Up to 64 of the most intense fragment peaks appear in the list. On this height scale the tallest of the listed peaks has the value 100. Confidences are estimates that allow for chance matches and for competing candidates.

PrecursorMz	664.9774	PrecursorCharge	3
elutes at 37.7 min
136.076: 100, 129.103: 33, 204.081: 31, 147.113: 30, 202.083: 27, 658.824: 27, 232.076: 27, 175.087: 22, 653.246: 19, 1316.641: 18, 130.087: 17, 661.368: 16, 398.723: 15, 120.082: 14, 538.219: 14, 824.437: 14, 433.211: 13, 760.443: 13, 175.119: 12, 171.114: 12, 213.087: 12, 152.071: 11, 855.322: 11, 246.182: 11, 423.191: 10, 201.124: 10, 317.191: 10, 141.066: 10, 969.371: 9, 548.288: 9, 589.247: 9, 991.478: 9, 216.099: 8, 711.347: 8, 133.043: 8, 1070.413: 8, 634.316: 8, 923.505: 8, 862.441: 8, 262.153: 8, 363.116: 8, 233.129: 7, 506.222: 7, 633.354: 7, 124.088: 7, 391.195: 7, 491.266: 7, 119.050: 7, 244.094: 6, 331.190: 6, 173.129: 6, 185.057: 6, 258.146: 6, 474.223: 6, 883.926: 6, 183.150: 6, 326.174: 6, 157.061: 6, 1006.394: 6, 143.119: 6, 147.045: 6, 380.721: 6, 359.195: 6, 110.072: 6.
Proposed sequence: C[Carbamidomethyl]AMNSLPDIEEVKDQ[Deamidated]SR
P(correct): 0.99
Competing matches: n/a
Mods: carbamidomethylation on C1 and deamidation on Q15
Chemical formula: C80H133N23O32S2
Precursor error: +8.8 ppm
Share of listed intensity explained: 22%
Bond coverage: 10 of 16
From protein: Interferon regulatory factor 1 (IRF1, P10914)
Species: Homo sapiens
Stretches of unproven order: C1-A2, N4-L6, P7-I9, E11-V12
Explained peaks:
- a1, 133.04
- y1, 175.12
- a2, 204.08
- b2, 232.08
- y2, 262.15
- internal LPD, 326.17
- b3, 363.12
- y3, 391.20
- y4, 506.22
- y5, 634.32
- y11++, 658.82
- y7, 862.44
- y8, 991.48
- y11, 1316.64

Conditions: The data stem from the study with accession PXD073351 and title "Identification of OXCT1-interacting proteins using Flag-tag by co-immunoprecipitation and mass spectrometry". Species of origin: Homo sapiens. Sample details: strain: Huh7; material: cells; extract: Flag immunoprecipitate, in-gel trypsin digest. Protein cleavage by trypsin. Instrument: Q Exactive HF-X; fragmentation: HCD.